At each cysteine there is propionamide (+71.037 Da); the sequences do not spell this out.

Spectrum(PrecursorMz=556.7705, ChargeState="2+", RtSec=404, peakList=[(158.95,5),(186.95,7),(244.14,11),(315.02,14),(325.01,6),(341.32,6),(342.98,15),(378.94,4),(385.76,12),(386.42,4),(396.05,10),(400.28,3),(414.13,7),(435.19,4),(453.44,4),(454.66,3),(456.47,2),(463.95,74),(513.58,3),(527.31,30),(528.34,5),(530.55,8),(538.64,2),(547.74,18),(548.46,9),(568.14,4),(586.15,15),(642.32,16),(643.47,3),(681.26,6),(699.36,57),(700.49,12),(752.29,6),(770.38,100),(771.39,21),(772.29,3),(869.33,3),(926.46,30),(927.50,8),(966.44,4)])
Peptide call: SVGVAGN(deam)ADGHK, almost certain, 99%
Mods: deamidation on N7
Chemical formula: C45H73N15O18
Matched intensity: 77%
Cleavages seen: 7 of 11
Taxon: Eubacterium maltosivorans
Precursor neutral mass: 1111.526 Da
Peak labels: {"527.31": "y5", "642.32": "y6 +N(deam)", "699.36": "y7 +G", "770.38": "y8 +A", "385.76": "y8(2+)", "869.33": "y9 +V", "435.19": "y9(2+)", "926.46": "y10 +G", "463.95": "y10(2+)", "244.14": "b3 +SVG", "414.13": "b5 +VA", "966.44": "b11", "681.26": "y7-H2O", "752.29": "y8-H2O", "547.74": "precursor-H2O(2+)", "528.34": "y5 iso1", "643.47": "y6 iso1", "700.49": "y7 iso1", "771.39": "y8 iso1", "927.50": "y10 iso1"}

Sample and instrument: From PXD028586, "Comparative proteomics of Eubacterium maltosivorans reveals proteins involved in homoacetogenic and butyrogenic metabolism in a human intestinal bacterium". Species: Eubacterium maltosivorans. The sample: material: cells; time: late exponential phase. The protein sample was treated with trypsin for digestion. Which instrument and fragmentation? LTQ Orbitrap and CID. MS2 resolution: low (0.5 m/z tolerance).